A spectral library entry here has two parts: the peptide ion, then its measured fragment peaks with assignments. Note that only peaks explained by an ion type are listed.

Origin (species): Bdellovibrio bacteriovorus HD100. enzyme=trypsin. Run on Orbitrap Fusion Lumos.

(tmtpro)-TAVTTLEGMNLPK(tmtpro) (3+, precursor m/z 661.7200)
[200.139, 28] int NL-CO;
[215.139, 17] int TL;
[228.134, 16] int NL;
[243.134, 30] int LE;
[246.090, 27] int MN;
[274.690, 134] y2^2;
[300.154, 36] int LEG;
[303.112, 35] int GMN;
[305.214, 55] tag ion;
[406.262, 46] b1;
[416.195, 30] int GMNL;
[432.155, 21] int EGMN;
[451.320, 205] y1;
[477.299, 112] b2;
[548.372, 999] y2;
[576.367, 189] b3;
[659.404, 63] b4-H2O;
[677.415, 144] b4;
[758.473, 22] y4-NH3;
[760.452, 202] b5-H2O;
[775.497, 38] y4;
[778.462, 262] b5;
[863.547, 13] a6;
[873.534, 42] b6-H2O;
[891.547, 61] b6;
[946.534, 19] y6-NH3;
[1020.585, 75] b7;
[1077.611, 112] b8;
[1208.646, 15] b9;
[1322.694, 12] b10;
[1323.690, 16] b10 iso1
Posterior probability: 99%

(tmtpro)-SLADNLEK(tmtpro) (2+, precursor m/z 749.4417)
[305.215, 739] tag ion;
[392.246, 767] b1;
[451.320, 770] y1;
[505.328, 297] b2;
[576.368, 242] b3;
[580.361, 567] y2;
[691.394, 999] b4;
[693.447, 181] y3;
[740.927, 353] p-NH3^2;
[805.438, 597] b5;
[807.489, 572] y4;
[922.515, 362] y5;
[993.552, 416] y6;
[1047.558, 566] b7;
[1106.641, 158] y7
Posterior probability: 99%

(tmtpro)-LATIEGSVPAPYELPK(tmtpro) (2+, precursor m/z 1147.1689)
[390.165, 82] int PYE;
[418.297, 200] b1;
[451.320, 76] y1;
[489.334, 107] b2;
[503.247, 53] int PYEL;
[548.371, 999] y2;
[590.383, 145] b3;
[661.457, 224] y3;
[703.466, 128] b4;
[832.508, 131] b5;
[889.528, 87] b6;
[958.554, 92] b7-H2O;
[976.561, 288] b7;
[1050.618, 266] y6;
[1057.620, 296] b8-H2O;
[1075.623, 354] b8;
[1218.707, 306] y8;
[1243.716, 155] b10
Posterior probability: 99%

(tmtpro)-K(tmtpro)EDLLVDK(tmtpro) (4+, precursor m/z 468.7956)
[305.213, 132] tag ion;
[358.161, 105] int EDL;
[369.261, 45] b1^2;
[451.319, 697] y1;
[491.296, 999] b3^2;
[547.838, 663] b4^2;
[566.345, 386] y2;
[604.380, 236] b5^2;
[665.417, 106] y3
Posterior probability: 99%